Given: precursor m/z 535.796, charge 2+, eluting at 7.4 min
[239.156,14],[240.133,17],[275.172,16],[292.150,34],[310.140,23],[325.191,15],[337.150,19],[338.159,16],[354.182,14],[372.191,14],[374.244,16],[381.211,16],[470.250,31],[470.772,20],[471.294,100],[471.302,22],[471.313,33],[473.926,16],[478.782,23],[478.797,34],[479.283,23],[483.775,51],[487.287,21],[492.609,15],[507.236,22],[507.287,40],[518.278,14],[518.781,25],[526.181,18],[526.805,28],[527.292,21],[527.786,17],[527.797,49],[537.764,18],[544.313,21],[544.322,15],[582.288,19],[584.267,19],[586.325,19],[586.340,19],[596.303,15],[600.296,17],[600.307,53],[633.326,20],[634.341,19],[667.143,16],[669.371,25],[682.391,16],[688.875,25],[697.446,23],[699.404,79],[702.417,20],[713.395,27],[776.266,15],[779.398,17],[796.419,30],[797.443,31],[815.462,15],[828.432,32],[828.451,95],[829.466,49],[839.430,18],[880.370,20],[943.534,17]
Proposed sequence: NKELDPVQK
Assignment confidence: 99%
Other possibilities: none in contention
Molecular formula: C46H79N13O16; Theoretical neutral mass: 1069.5768 Da; Explained intensity: 31%; Bond coverage: 7 of 8; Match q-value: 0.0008; Observed mass: 1069.577 Da
Fragment assignments: y(2) 275.17 | y(3) 374.24 | y(4) 471.29 | y(5) 586.33 | y(6) 699.40 | y(7) 828.45 | y(8)++ 478.78 | b(3) 372.19 | b(5) 600.30 | b(7) 796.42 | b(3)-H2O 354.18 | b(5)-H2O 582.29 | b(7)-NH3 779.40 | parent-NH3++ 527.29 | PVQ internal 325.19 | y(8)++ 13C 479.28

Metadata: Species sampled: Mus musculus. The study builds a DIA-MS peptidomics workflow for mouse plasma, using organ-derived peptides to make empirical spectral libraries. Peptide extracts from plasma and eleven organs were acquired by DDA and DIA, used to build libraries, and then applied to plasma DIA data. Conditions of this sample: material: liver; extract: endogenous peptide extract. The peptides were not produced by a protease digestion step. Acquisition was done on timsTOF HT.